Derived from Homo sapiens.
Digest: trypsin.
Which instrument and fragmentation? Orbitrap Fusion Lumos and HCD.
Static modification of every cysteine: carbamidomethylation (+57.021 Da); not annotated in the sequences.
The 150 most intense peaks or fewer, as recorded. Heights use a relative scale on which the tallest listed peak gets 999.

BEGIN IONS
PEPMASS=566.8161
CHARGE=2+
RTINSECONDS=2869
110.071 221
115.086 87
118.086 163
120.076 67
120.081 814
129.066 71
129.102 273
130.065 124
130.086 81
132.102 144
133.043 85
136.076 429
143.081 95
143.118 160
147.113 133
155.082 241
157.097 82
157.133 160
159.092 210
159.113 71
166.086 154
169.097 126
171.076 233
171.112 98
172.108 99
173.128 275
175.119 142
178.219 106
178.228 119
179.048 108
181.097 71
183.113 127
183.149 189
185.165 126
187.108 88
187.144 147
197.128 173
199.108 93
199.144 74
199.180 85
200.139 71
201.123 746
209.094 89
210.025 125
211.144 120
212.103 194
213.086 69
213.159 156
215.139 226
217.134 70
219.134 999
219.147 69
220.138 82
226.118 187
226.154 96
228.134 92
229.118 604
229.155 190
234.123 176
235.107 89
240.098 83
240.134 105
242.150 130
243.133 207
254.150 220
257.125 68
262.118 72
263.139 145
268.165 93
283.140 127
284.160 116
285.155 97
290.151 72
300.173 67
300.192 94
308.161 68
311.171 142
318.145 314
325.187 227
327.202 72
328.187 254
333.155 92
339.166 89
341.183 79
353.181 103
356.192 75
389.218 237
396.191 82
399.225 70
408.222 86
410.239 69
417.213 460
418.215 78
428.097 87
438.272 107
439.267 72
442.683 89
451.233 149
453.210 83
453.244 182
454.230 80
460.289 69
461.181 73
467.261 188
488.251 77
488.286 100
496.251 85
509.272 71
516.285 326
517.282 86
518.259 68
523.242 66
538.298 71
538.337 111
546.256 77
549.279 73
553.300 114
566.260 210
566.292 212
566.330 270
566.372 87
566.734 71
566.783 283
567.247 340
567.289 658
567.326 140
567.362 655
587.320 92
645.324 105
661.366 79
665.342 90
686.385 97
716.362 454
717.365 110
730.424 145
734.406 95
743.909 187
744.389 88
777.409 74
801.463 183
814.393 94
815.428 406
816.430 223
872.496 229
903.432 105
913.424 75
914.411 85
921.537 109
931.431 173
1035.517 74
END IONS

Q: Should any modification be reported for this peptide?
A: No modifications to list.

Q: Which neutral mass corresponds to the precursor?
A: 1131.618 Da = 2 × (m/z − 1.00728).

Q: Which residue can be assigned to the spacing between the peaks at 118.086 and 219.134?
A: The peaks are 101.048 apart, matching threonine (T) with residue mass 101.048.

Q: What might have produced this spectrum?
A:
* VEVAPGYVVTV (very high, 99%)

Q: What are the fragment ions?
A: y1 at 118.086, imm Y at 136.076, a2 at 201.123, y2 at 219.134, y2 isotope at 220.138, int. APG at 226.118, b2 at 229.118, int. VAP at 268.165, a3 at 300.192, int. PGY at 318.145, int. VAPG at 325.187, b3 at 328.187, b4 at 399.225, int. PGYV at 417.213, int. PGYV isotope at 418.215, int. PGYVV at 516.285, b6 at 553.300, b7 at 716.362, b7 isotope at 717.365, y7 at 734.406, b8 at 815.428, b8 isotope at 816.430

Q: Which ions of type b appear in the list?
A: b2, b3, b4, b6, b7 and b8.

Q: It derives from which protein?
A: Aminoacylase-1 (ACY1, Q03154), residues 52 to 62.

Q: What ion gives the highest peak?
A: m/z 219.134 is identified as y2, representing the last 2 residues (TV), charge 1+.

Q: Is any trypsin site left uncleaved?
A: No missed cleavages.